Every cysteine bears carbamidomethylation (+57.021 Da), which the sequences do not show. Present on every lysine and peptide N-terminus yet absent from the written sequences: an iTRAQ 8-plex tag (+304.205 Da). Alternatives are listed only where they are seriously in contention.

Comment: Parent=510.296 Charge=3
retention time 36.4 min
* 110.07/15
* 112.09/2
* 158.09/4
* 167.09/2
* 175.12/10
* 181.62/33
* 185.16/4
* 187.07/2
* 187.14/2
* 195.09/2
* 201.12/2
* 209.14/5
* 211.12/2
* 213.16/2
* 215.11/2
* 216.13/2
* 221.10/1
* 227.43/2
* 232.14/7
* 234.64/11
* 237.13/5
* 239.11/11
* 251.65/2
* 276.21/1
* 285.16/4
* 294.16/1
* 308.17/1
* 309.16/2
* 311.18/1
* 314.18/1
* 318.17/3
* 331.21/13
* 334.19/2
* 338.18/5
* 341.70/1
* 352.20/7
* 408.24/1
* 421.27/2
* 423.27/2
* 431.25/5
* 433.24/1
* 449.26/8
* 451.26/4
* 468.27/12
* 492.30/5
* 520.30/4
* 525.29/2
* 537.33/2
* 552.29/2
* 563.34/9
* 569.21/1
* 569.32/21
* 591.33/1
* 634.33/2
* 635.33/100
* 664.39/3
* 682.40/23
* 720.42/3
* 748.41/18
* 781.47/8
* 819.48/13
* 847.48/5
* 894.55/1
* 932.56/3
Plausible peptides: none found
Neutral mass: 1527.866 Da

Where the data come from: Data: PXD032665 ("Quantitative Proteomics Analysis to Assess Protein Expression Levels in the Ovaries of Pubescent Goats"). Species: Capra hircus. The sample: strain: Anhui white goat; material: ovary; itraq mix: prepubertal and pubertal ovaries. Enzyme used for proteolysis: trypsin. Mass spectrometer: Q Exactive HF.